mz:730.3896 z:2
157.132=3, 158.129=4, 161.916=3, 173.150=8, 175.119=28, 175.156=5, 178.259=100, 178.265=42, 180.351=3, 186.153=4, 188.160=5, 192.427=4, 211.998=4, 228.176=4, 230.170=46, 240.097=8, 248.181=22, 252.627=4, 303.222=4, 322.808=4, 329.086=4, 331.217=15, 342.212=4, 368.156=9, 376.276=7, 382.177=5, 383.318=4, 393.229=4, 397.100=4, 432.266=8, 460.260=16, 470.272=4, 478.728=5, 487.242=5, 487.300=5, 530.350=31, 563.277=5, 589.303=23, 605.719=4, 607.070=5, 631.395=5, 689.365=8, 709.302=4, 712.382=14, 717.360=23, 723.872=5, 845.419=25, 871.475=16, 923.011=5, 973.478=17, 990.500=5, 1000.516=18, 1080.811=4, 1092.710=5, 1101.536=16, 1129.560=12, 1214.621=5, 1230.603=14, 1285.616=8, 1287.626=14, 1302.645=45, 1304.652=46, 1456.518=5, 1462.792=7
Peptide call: [+229.1629]-TEEQQQQLAR (firm)
Elemental formula: C57[13C]4H103N18[15N]O22 | Calculated monoisotopic mass: 1458.7630 Da | Precursor mass error: +1.2 ppm | Precursor neutral mass: 1458.765 Da
What each peak is: {"175.119": "y1", "230.170": "intact tag", "303.222": "a1", "331.217": "b1", "342.212": "y3-NH3", "432.266": "a2", "460.260": "b2", "470.272": "y4-NH3", "487.300": "y4", "589.303": "b3", "689.365": "a4", "717.360": "b4", "845.419": "b5", "871.475": "y7", "973.478": "b6", "1000.516": "y8", "1101.536": "b7", "1129.560": "y9", "1214.621": "b8"}

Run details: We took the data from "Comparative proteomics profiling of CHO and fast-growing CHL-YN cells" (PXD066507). Sample source (organism): Cricetulus griseus. RIPA lysis, DTT/iodoacetamide, SP3 cleanup, on-bead trypsin digestion, TMT10plex labelling, pooling, basic reversed-phase fractionation into 24 fractions; nanoLC C18 90 min gradient, Orbitrap Fusion Lumos, data-dependent top-15 HCD MS2. Sample conditions: tmt channels: CHO-K1-IgG cells, CHL-YN-IgG cells, lung tissue (triplicates); fraction: 12. The sample was digested using trypsin. Run on Orbitrap Fusion Lumos, fragmented with HCD.